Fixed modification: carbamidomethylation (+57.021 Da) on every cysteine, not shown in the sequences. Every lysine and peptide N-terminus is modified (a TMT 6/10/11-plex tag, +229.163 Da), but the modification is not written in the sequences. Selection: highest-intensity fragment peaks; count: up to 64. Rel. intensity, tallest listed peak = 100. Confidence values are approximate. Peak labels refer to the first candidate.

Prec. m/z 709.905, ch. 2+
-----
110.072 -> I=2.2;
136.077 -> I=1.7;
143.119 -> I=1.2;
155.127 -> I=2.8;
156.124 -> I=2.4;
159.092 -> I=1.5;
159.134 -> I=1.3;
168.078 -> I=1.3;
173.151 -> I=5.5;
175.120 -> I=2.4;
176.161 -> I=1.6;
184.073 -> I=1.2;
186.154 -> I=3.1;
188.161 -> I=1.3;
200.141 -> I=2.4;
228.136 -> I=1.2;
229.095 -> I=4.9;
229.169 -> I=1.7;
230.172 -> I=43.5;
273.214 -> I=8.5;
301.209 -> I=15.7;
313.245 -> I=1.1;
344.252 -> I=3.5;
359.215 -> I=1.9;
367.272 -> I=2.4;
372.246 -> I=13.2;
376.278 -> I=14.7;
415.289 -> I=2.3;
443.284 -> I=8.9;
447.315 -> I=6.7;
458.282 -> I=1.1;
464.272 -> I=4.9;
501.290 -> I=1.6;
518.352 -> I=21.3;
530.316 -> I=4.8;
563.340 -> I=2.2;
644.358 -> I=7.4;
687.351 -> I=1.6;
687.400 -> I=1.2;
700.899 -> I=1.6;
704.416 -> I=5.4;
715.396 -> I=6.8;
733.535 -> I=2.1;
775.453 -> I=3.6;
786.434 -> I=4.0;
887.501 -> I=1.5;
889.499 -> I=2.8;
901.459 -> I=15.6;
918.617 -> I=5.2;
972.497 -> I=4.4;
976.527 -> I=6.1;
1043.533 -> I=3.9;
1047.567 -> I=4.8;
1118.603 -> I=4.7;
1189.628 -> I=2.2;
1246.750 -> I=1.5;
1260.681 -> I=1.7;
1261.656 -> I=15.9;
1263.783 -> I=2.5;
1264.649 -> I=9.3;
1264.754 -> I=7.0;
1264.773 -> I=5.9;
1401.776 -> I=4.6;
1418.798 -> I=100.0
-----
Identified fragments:
1418.798  precursor
230.172  whole tag
518.352  y(3)
301.209  b(1)
901.459  b(8)
376.278  y(1)
372.246  b(2)
443.284  b(3)
273.214  a(1)
644.358  b(5)
715.396  b(6)
447.315  y(2)
976.527  y(8)
704.416  y(5)
530.316  b(4)
1047.567  y(9)
1118.603  y(10)
972.497  b(9)
786.434  b(7)
1043.533  b(10)
775.453  y(6)
344.252  a(2)
889.499  y(7)
415.289  a(3)
700.899  precursor-H2O^2
687.400  a(6)
Ranking:
* AAASNAADAAK - 99%
Modifications: only the fixed ones; Matched intensity: 73%; Bond coverage: 10 of 10; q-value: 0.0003; Neutral mass: 1417.795 Da; Termini: one end was not made by the enzyme

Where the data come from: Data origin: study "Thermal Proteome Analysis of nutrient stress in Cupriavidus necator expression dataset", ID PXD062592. The sample under study is from Cupriavidus necator H16. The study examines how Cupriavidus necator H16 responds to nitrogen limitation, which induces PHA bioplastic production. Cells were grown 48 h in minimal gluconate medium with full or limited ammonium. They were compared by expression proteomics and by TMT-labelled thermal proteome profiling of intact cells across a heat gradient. Sample details: strain: H16; material: cells. Digestion was done with trypsin. Data were collected on Q Exactive. Fragments with a clear isotope pattern were recalculated as singly charged ions.